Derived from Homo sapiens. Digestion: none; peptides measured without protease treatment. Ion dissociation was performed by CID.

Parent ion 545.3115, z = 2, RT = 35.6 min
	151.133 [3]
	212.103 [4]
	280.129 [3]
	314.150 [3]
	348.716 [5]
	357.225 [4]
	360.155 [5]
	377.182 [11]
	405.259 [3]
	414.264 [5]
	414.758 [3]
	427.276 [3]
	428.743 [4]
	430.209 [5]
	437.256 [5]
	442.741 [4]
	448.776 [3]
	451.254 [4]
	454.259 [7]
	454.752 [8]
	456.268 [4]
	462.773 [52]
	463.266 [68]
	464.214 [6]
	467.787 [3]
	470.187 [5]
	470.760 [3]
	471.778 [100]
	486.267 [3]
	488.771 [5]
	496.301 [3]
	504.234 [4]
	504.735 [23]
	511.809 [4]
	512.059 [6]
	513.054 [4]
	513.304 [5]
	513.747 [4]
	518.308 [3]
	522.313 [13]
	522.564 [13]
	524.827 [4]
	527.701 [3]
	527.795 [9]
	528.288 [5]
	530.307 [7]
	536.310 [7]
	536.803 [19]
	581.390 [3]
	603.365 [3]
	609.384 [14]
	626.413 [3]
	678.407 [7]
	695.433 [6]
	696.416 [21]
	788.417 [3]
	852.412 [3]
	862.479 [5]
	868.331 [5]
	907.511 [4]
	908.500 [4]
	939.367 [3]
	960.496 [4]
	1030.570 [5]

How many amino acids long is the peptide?
9 residues in total.

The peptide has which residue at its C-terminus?
Phenylalanine [F].

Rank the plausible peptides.
RRSIISPNF
Estimated probability: 0.99

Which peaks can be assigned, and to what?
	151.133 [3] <n/a>
	212.103 [4] <n/a>
	280.129 [3] <y2>
	314.150 [3] <n/a>
	348.716 [5] <n/a>
	357.225 [4] <b6^2+>
	360.155 [5] <y3-NH3>
	377.182 [11] <y3>
	405.259 [3] <n/a>
	414.264 [5] <n/a>
	414.758 [3] <n/a>
	427.276 [3] <n/a>
	428.743 [4] <n/a>
	430.209 [5] <n/a>
	437.256 [5] <n/a>
	442.741 [4] <n/a>
	448.776 [3] <n/a>
	451.254 [4] <n/a>
	454.259 [7] <b8-NH3^2+>
	454.752 [8] <n/a>
	456.268 [4] <n/a>
	462.773 [52] <b8^2+>
	463.266 [68] <n/a>
	464.214 [6] <y4>
	467.787 [3] <n/a>
	470.187 [5] <n/a>
	470.760 [3] <n/a>
	471.778 [100] <n/a>
	486.267 [3] <n/a>
	488.771 [5] <n/a>
	496.301 [3] <b4-NH3>
	504.234 [4] <n/a>
	504.735 [23] <n/a>
	511.809 [4] <n/a>
	512.059 [6] <n/a>
	513.054 [4] <n/a>
	513.304 [5] <n/a>
	513.747 [4] <n/a>
	518.308 [3] <n/a>
	522.313 [13] <n/a>
	522.564 [13] <n/a>
	524.827 [4] <n/a>
	527.701 [3] <n/a>
	527.795 [9] <n/a>
	528.288 [5] <n/a>
	530.307 [7] <n/a>
	536.310 [7] <precursor-H2O^2+>
	536.803 [19] <precursor-NH3^2+>
	581.390 [3] <n/a>
	603.365 [3] <n/a>
	609.384 [14] <b5-NH3>
	626.413 [3] <b5>
	678.407 [7] <n/a>
	695.433 [6] <b6-H2O>
	696.416 [21] <b6-NH3>
	788.417 [3] <n/a>
	852.412 [3] <n/a>
	862.479 [5] <n/a>
	868.331 [5] <n/a>
	907.511 [4] <b8-NH3>
	908.500 [4] <n/a>
	939.367 [3] <n/a>
	960.496 [4] <n/a>
	1030.570 [5] <n/a>

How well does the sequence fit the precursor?
The calculated m/z is 545.3118, so the error is -0.6 ppm.

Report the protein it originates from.
Dual specificity protein phosphatase 1 (DUSP1, P28562), residues 291 to 299; number of other genes with the same peptide: 1.

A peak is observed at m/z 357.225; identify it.
Peak at m/z 357.225, assigned b6^2+: the first 6 residues (RRSIIS), charge 2+.